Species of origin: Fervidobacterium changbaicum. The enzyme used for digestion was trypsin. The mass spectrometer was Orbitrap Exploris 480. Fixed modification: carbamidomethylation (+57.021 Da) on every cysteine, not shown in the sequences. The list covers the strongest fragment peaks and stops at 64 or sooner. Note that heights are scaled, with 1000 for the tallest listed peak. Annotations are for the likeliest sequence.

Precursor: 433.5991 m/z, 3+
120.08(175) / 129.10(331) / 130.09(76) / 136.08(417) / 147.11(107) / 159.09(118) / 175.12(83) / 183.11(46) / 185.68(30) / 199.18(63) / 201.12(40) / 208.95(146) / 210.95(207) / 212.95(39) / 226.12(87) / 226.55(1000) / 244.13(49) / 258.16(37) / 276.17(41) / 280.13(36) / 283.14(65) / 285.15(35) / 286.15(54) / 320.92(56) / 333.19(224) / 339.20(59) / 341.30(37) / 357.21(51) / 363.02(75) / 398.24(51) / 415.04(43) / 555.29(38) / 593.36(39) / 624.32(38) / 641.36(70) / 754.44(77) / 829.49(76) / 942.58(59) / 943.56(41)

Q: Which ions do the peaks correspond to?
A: y1-H2O (129.10); y2 (333.19); imm. W (159.09); y1 (147.11); y7 (829.49); y1-NH3 (130.09); b6 (641.36); b3-H2O (339.20); y8 (942.58); b3 (357.21); LGNL internal (398.24); a2 (201.12); y10 2+ (593.36)

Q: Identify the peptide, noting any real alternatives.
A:
* IDKLGNLIVWK (99%)

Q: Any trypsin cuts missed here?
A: 1 missed, following K3.

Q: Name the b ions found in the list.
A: b3 and b6.